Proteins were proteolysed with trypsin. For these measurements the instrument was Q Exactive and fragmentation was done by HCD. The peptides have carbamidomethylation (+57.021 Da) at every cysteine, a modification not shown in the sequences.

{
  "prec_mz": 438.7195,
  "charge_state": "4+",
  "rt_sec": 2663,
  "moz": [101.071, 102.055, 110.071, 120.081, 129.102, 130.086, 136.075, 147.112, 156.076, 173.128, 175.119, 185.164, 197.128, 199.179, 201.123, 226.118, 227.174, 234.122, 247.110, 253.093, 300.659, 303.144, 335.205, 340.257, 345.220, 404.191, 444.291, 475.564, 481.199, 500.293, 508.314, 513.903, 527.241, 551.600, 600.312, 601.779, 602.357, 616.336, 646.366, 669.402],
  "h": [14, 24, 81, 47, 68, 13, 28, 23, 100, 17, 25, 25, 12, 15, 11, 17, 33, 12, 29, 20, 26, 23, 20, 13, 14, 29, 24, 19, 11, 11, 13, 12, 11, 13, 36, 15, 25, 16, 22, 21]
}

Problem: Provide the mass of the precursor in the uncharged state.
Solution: Applying (m/z − 1.00728) × 4 yields 1750.849 Da.

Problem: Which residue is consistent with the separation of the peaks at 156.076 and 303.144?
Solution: The gap is 147.068, which matches phenylalanine (F), residue mass 147.068.

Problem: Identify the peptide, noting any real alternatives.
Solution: VLDHDVSKEEPVTFH, probability 0.99

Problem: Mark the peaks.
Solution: {"156.076": "y1", "303.144": "y2", "404.191": "y3", "600.312": "y5", "300.659": "y5^2+", "475.564": "y12^3+", "513.903": "y13^3+", "551.600": "y14^3+", "185.164": "a2", "173.128": "internal VT-CO", "197.128": "internal PV", "201.123": "internal VT", "253.093": "internal DH", "481.199": "internal LDHD", "102.055": "immonium E", "110.071": "immonium H", "120.081": "immonium F"}